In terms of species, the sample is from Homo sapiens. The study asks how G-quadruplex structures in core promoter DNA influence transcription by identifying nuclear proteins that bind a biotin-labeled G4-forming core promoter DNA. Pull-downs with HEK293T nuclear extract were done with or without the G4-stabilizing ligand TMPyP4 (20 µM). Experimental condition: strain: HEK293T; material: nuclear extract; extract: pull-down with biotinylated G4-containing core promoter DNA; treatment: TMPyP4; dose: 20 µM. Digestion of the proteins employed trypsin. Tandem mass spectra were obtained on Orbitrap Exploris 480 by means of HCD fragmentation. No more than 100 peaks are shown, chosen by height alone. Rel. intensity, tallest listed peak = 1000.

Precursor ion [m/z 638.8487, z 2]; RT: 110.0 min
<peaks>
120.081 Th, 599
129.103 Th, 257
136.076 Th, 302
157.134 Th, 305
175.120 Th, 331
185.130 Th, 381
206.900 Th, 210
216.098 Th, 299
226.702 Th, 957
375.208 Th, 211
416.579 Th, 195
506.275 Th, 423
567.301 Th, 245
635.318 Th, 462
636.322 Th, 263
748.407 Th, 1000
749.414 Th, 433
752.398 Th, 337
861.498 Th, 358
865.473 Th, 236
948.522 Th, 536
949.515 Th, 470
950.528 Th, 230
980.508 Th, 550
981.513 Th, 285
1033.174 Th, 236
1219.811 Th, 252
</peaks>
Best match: LSQSLLELW[Dioxidation]R (strong)
Chemical formula: C57H93N15O18
Theoretical neutral mass: 1275.6823 Da
Mass error: +0.4 ppm
Explained intensity: 37%
Bond coverage: 6 of 9
Protein match: ATP-dependent RNA helicase DHX30 (DHX30, Q7L2E3)
Location: 413-422
Taxon: Homo sapiens
Peak identities: 748.407 y5, 948.522 y7, 635.318 y4, 749.414 y5 M+1, 506.275 y3, 861.498 y6, 175.120 y1, 636.322 y4 M+1